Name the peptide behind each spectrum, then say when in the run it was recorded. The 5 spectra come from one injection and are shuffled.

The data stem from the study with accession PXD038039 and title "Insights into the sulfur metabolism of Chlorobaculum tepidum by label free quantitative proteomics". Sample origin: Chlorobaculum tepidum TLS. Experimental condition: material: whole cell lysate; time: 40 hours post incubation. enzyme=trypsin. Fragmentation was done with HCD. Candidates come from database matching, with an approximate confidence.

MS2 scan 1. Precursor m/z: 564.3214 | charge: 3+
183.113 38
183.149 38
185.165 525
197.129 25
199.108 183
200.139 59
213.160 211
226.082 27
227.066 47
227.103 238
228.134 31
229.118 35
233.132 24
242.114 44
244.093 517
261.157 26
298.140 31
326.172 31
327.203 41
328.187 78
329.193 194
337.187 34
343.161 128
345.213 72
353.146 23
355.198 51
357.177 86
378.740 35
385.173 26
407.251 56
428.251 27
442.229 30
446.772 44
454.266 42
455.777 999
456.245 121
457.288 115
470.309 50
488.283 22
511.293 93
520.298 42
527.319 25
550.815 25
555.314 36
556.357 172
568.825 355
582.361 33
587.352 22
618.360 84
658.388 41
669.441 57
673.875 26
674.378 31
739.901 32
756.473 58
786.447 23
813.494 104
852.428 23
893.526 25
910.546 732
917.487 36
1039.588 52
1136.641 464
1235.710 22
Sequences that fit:
1) VIDQVPEPGSIVKPGR, 99%
Labelled peaks: 329.193 (y3); 457.288 (y4); 556.357 (y5); 669.441 (y6); 756.473 (y7); 378.740 (y7++); 813.494 (y8); 407.251 (y8++); 910.546 (y9); 455.777 (y9++); 1039.588 (y10); 520.298 (y10++); 1136.641 (y11); 568.825 (y11++); 1235.710 (y12); 618.360 (y12++); 739.901 (y14++); 213.160 (b2); 328.187 (b3); 456.245 (b4); 555.314 (b5); 893.526 (y9-NH3); 446.772 (y9-H2O++); 511.293 (y10-H2O++); 673.875 (y13-NH3++); 185.165 (a2); 428.251 (a4); 527.319 (a5); 197.129 (VP internal); 199.108 (PE-CO internal); 200.139 (QV-CO internal); 227.103 (PE internal); 228.134 (QV internal); 229.118 (ID internal); 242.114 (PGS internal); 244.093 (DQ internal); 326.172 (VPE internal); 343.161 (DQV internal); 355.198 (PGSI internal); 357.177 (IDQ internal); 454.266 (PGSIV internal); 582.361 (PGSIVK internal); 674.378 (y13-NH3++ isotope)
Probable co-eluting peptide: ETLQAVIEAR, 2+, precursor 565.31. Ions: 488.283 (y4); 587.352 (y5); 658.388 (y6); 786.447 (y7)
RT (min): 97.3

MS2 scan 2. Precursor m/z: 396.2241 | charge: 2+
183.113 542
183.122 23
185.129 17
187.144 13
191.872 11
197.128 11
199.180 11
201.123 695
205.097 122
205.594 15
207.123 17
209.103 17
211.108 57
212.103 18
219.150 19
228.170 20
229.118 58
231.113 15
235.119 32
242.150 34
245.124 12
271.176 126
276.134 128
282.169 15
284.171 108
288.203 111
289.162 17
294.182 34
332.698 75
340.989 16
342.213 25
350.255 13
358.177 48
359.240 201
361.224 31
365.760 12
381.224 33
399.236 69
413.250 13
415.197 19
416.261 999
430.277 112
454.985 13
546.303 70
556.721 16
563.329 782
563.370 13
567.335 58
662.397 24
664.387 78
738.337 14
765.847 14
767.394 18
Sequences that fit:
1) EVFGALR, 99%
Labelled peaks: 288.203 (y2); 359.240 (y3); 416.261 (y4); 563.329 (y5); 282.169 (y5++); 662.397 (y6); 229.118 (b2); 271.176 (y2-NH3); 342.213 (y3-NH3); 399.236 (y4-NH3); 546.303 (y5-NH3); 211.108 (b2-H2O); 358.177 (b3-H2O); 415.197 (b4-H2O); 201.123 (a2); 185.129 (AL internal); 205.097 (FG internal); 242.150 (GAL internal); 276.134 (FGA internal)
RT (min): 85.2

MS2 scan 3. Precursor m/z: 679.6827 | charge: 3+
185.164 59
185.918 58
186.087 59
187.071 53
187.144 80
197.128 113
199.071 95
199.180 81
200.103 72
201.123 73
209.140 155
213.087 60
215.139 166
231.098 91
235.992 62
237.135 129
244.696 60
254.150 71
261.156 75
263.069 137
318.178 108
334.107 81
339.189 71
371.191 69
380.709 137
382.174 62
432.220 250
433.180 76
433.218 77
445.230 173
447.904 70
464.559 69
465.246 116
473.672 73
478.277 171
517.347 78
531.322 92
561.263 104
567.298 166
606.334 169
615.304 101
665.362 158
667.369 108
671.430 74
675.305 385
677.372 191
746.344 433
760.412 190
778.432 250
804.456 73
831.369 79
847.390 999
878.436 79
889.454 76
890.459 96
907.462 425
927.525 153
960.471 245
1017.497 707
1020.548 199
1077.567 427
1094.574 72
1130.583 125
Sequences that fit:
1) HVLQQATELGITANEAADR, 99%
Labelled peaks: 432.220 (y4); 561.263 (y5); 675.305 (y6); 746.344 (y7); 847.390 (y8); 960.471 (y9); 1017.497 (y10); 1130.583 (y11); 237.135 (b2); 478.277 (b4); 606.334 (b5); 677.372 (b6); 339.189 (b6++); 907.462 (b8); 1020.548 (b9); 1077.567 (b10); 760.412 (b7-H2O); 380.709 (b7-H2O++); 889.454 (b8-H2O); 445.230 (b8-H2O++); 209.140 (a2); 186.087 (AN internal); 187.071 (AD internal); 187.144 (IT-CO internal); 197.128 (IT-H2O internal); 200.103 (QA internal); 213.087 (TE-H2O internal); 215.139 (IT internal); 231.098 (TE internal)
Probable co-eluting peptide: M(+15.99)DSDLIVTFGGGK, 2+, precursor 678.33. Ions: 261.156 (y3); 263.069 (b2); 318.178 (y4); 465.246 (y5); 665.362 (y7)
RT (min): 114.8

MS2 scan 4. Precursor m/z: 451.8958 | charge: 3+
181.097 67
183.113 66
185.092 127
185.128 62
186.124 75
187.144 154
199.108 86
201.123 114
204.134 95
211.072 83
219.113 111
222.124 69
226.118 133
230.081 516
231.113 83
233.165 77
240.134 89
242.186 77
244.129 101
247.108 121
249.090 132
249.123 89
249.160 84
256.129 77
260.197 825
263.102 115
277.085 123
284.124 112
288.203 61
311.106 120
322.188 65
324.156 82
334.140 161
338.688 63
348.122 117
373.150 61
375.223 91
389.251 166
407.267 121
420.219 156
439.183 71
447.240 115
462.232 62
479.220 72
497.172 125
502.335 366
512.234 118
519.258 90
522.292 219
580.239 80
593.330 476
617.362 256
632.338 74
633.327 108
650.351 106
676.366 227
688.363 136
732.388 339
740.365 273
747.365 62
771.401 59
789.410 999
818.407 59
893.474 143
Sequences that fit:
1) M(+15.99)EAIDKQFDLK, 99%
Labelled peaks: 260.197 (y2); 375.223 (y3); 522.292 (y4); 650.351 (y5); 893.474 (y7); 447.240 (y7++); 277.085 (b2); 348.122 (b3); 242.186 (y2-H2O); 632.338 (y5-H2O); 633.327 (y5-NH3); 284.124 (b3-CH4SO); 512.234 (b5-CH4SO); 249.090 (a2); 519.258 (DKQF internal)
Probable co-eluting peptide: YM(+15.99)ADFIK, 2+, precursor 452.22. Ions: 311.106 (b2); 407.267 (y3); 497.172 (b4); 593.330 (y5); 740.365 (y6)
RT (min): 82.0

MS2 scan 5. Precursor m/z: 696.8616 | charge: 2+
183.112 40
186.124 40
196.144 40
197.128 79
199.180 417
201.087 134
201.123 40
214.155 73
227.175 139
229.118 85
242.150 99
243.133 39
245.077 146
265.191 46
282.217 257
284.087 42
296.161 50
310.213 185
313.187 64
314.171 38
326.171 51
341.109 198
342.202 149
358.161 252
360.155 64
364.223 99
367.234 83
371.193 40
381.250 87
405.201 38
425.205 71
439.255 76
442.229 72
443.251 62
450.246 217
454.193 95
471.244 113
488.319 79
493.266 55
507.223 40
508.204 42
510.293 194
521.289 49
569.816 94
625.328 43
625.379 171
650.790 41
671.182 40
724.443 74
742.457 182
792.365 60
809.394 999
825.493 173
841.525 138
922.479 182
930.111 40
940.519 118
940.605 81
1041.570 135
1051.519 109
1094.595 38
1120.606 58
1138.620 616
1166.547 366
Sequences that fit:
1) LIDELPFDFQR, 99%
Labelled peaks: 450.246 (y3); 809.394 (y6); 405.201 (y6++); 922.479 (y7); 1051.519 (y8); 1166.547 (y9); 227.175 (b2); 342.202 (b3); 471.244 (b4); 792.365 (y6-NH3); 199.180 (a2); 443.251 (a4); 358.161 (IDE internal); 360.155 (PFD internal); 507.223 (PFDF internal)
RT (min): 149.4